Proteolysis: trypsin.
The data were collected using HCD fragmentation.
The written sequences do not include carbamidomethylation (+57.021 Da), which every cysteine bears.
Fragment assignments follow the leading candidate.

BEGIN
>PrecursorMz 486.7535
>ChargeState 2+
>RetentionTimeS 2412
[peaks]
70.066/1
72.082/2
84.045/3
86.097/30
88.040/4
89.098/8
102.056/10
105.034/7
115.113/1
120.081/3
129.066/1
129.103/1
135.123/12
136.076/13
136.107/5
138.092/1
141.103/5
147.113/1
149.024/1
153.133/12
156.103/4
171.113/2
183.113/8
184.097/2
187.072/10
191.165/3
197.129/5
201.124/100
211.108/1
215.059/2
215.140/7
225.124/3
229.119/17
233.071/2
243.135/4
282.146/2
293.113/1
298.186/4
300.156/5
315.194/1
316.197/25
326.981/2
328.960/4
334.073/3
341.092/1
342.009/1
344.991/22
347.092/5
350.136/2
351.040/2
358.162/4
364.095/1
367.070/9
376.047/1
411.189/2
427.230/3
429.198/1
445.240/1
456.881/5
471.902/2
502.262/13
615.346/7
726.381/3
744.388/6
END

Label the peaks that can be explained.
imm E-H2O at 84.045, imm L/I at 86.097, a1 at 88.040, imm E at 102.056, y1-H2O at 135.123, imm Y at 136.076, y1-NH3 at 136.107, y1 at 153.133, int. IG at 171.113, int. GE at 187.072, a2 at 201.124, b2-H2O at 211.108, int. LE-CO at 215.140, int. LE-H2O at 225.124, b2 at 229.119, int. LE at 243.135, int. EIG-H2O at 282.146, int. EY at 293.113, y2-H2O at 298.186, int. EIG at 300.156, y2 at 316.197, int. GEY at 350.136, b3 at 358.162, y3-H2O at 427.230, int. EIGE at 429.198, y3 at 445.240, y4 at 502.262, y5 at 615.346, y6-H2O at 726.381, y6 at 744.388

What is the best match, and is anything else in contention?
DLEIGEYK(+6) (high)

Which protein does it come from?
Cadherin-1 (Cdh1, P09803), residues 659 to 666.

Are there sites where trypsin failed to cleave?
None were missed.

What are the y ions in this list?
y1, y2, y3, y4, y5 and y6.